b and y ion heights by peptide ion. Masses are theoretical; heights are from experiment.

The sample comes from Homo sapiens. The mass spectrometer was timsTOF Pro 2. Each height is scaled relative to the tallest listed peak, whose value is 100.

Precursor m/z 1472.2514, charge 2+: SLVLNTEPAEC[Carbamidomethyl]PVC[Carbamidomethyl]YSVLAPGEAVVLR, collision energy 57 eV
757.409, 49 <b(7)>
840.494, 100 <y(8)>
911.531, 58 <y(9)>
1024.615, 39 <y(10)>
1054.542, 41 <b(10)>
1210.715, 47 <y(12)>

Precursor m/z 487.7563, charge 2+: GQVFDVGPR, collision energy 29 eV
285.156, 18 <b(3)>
329.193, 25 <y(3)>
428.262, 23 <y(4)>
543.289, 19 <y(5)>
690.357, 100 <y(6)>
789.425, 95 <y(7)>

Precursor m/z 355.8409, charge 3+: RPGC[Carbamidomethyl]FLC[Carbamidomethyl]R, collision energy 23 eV
254.161, 24 <b(2)>
311.183, 43 <b(3)>
335.150, 56 <y(2)>
366.187, 41 <b(6)^2+>
448.234, 100 <y(3)>
471.213, 91 <b(4)>
595.302, 57 <y(4)>
618.282, 24 <b(5)>
755.333, 25 <y(5)>
812.354, 22 <y(6)>

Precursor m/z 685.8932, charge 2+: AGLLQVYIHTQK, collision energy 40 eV
355.234, 36 <b(4)>
376.219, 17 <y(3)>
483.293, 25 <b(5)>
513.278, 14 <y(4)>
582.361, 10 <b(6)>
626.362, 14 <y(5)>
745.424, 19 <b(7)>
789.425, 100 <y(6)>
888.494, 31 <y(7)>
995.567, 15 <b(9)>
1016.552, 30 <y(8)>
1129.636, 12 <y(9)>

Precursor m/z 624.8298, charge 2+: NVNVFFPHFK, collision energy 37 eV
294.181, 47 <y(2)>
328.162, 27 <b(3)>
427.230, 27 <b(4)>
431.240, 33 <y(3)>
528.293, 100 <y(4)>
675.361, 34 <y(5)>
721.367, 47 <b(6)>
822.430, 53 <y(6)>
921.498, 24 <y(7)>
1035.541, 20 <y(8)>

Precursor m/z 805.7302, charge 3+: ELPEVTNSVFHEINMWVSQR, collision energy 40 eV
390.210, 85 <y(3)>
469.229, 47 <b(4)>
489.278, 91 <y(4)>
568.298, 43 <b(5)>
627.312, 61 <b(11)^2+>
650.317, 87 <y(10)^2+>
669.345, 30 <b(6)>
675.357, 92 <y(5)>
723.851, 43 <y(11)^2+>
748.375, 25 <b(13)^2+>
773.385, 61 <y(12)^2+>
783.388, 62 <b(7)>
805.396, 51 <b(14)^2+>
806.398, 94 <y(6)>
816.901, 45 <y(13)^2+>
870.420, 35 <b(8)>
870.917, 24 <b(15)^2+>
873.923, 65 <y(14)^2+>
920.441, 68 <y(7)>
924.446, 100 <y(15)^2+>
973.981, 55 <y(16)^2+>
1033.525, 82 <y(8)>
1038.502, 65 <y(17)^2+>
1087.028, 81 <y(18)^2+>
1162.567, 55 <y(9)>
1299.626, 20 <y(10)>
1446.695, 13 <y(11)>

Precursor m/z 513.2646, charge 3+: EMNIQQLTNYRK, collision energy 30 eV
341.188, 76 <y(5)^2+>
375.133, 90 <b(3)>
461.759, 96 <y(7)^2+>
466.277, 35 <y(3)>
580.320, 93 <y(4)>
582.330, 100 <y(9)^2+>
639.352, 75 <y(10)^2+>
681.368, 65 <y(5)>
704.872, 6 <y(11)^2+>
744.334, 51 <b(6)>
794.452, 41 <y(6)>
922.510, 24 <y(7)>
1050.569, 53 <y(8)>